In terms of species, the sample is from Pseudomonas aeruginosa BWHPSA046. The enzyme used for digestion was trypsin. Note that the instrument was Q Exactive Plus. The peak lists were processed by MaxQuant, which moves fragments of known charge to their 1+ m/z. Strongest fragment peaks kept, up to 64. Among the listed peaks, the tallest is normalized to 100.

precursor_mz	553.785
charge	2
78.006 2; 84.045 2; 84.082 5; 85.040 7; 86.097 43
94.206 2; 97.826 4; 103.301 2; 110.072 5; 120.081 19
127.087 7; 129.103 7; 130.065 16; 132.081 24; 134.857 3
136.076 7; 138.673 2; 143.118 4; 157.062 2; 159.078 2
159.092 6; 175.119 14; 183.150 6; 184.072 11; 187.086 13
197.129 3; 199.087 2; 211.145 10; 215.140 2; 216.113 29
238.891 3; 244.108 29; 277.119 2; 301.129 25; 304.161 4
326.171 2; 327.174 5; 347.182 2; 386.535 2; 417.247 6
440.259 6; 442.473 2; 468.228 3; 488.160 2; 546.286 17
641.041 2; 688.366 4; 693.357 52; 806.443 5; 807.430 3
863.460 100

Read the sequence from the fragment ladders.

The neutral mass of the precursor (m/z 553.785, 2+) is 1105.555 Da.

Here is the y series, read from the C-terminus and starting from water plus a proton (19.018):
y1 175.119: +156.101 = R
y2 304.161: +129.042 = E
y3 417.247: +113.086 = L/I
y4 546.286: +129.039 = E
y5 693.357: +147.071 = F
y6 806.443: +113.086 = L/I
y7 863.460: +57.017 = G
What remains between the final y ion and the whole peptide (MH+)? 243.10 = tentatively D + K, or D + Q, or E + N, or G + W, order unknown

b ladder, starting at 1.007 for a proton, read from the N-terminus:
b2 244.108: +243.101 = tentatively D + Q, or E + N, or G + W, order unknown
b3 301.129: +57.021 = G

So far the sequence reads <243.101>GLFELER, with masses in place of the unread parts. Any L could be I.

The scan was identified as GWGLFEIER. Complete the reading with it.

243.101: GW, 243.101 by calculation
Its calculated mass is 1105.556 Da, and the precursor gives 1105.555.

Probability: 0.99
Peak assignments: 84.045 (immonium E-18), 86.097 (immonium L/I), 120.081 (immonium F), 159.092 (immonium W), 175.119 (y1), 216.113 (a2), 244.108 (b2), 277.119 (internal-FE), 301.129 (b3), 304.161 (y2), 347.182 (y5^2), 417.247 (y3), 546.286 (y4), 693.357 (y5), 806.443 (y6), 863.460 (y7)